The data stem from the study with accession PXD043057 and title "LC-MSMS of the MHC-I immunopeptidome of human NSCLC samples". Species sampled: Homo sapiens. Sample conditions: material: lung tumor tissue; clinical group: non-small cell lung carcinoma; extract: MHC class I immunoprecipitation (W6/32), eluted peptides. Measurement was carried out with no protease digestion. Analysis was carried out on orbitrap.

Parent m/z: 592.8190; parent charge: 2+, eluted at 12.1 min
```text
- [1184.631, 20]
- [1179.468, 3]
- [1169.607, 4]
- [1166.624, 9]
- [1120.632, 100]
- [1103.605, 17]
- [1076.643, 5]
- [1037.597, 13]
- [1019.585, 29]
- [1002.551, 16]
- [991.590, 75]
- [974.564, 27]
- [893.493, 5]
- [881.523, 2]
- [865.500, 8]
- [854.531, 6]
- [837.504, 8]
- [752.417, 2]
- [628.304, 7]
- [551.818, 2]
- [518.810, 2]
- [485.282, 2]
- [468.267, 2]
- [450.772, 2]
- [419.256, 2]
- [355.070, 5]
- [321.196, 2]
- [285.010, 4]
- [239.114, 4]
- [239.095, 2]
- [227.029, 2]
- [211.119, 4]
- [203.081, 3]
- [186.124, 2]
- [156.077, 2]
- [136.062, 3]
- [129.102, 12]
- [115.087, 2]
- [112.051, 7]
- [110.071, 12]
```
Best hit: ARKERQLHM[Oxidation] (0.90)
Modified residues: oxidation on M9; Calculated monoisotopic mass: 1183.6244 Da; Bonds covered: 3 of 8; Neutral mass: 1183.623 Da
Ion assignments:
- 991.590: a8
- 1019.585: b8
- 1184.631: p
- 1002.551: b8-NH3
- 110.071: imm. H
- 865.500: b7-NH3
- 893.493: y7-CH4SO
- 211.119: b2-NH3
- 239.114: y2-CH4SO
- 321.196: b5²⁺
- 752.417: b6-NH3
- 485.282: b4